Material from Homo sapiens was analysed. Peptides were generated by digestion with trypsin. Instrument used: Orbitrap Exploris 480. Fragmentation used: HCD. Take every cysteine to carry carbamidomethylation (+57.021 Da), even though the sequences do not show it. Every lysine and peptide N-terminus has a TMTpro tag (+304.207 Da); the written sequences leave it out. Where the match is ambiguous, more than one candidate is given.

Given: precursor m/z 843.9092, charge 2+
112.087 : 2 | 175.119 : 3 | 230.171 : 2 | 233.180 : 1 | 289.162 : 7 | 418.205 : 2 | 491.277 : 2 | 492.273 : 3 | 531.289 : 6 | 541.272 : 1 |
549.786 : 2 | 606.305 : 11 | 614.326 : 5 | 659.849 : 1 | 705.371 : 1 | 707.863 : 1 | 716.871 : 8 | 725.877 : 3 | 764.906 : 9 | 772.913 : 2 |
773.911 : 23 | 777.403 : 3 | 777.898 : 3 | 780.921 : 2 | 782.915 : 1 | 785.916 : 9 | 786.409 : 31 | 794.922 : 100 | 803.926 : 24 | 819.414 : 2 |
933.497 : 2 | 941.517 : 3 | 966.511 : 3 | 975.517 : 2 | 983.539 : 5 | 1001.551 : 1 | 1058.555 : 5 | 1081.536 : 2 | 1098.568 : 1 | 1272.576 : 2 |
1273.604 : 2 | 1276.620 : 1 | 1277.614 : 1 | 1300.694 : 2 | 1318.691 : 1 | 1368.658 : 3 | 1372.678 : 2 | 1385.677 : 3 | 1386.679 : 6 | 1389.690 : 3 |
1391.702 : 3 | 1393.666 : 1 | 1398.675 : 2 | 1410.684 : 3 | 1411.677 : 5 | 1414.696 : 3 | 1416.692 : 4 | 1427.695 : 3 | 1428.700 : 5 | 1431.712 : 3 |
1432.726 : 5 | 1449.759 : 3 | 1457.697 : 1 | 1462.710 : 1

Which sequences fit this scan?
  GEDVNRT(+79.97)LEGGR (99%)

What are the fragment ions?
175.119  y1 +R
289.162  y3 +GG
418.205  y4 +E
531.289  y5 +L
491.277  b2 +GE
606.305  b3 +D
705.371  b4 +V
819.414  b5 +N
975.517  b6 +R
614.326  y6-H3PO4
983.539  y9-H3PO4
492.273  y9-H3PO4²⁺
1098.568  y10-H3PO4
549.786  y10-H3PO4²⁺
1058.555  b7-H3PO4
1300.694  b9-H3PO4
707.863  b11-H3PO4²⁺
794.922  p-H3PO4²⁺
112.087  immonium R-NH3

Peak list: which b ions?
b2, b3, b4, b5 and b6.